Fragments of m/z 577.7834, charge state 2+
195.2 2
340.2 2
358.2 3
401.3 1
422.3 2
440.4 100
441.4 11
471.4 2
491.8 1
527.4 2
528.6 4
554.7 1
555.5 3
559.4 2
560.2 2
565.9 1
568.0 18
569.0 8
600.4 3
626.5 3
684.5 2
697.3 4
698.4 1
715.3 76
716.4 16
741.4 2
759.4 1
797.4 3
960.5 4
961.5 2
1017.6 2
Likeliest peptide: HGYLEDPPAR, probability 99%
Modified residues: none
Bond coverage: 6 of 9
Neutral mass: 1153.552 Da
Specificity: one end was not made by the enzyme
Explained peaks:
- 440.4: y4
- 715.3: b6
- 716.4: b6 13C
- 441.4: y4 13C
- 697.3: b6-H2O
- 960.5: y8
- 797.4: y7
- 600.4: b5
- 358.2: b3
- 555.5: y5
- 471.4: b4
- 340.2: b3-H2O
- 1017.6: y9
- 684.5: y6
- 961.5: y8 13C
- 698.4: b6-H2O 13C

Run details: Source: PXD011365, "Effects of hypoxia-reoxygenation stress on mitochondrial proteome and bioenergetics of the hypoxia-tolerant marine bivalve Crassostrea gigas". Origin (species): Magallana gigas. Experimental condition: material: gill mitochondria. Proteolytic enzyme: trypsin. Fragmentation used: CID. Low-resolution MS/MS; allow 0.5 m/z on fragment masses.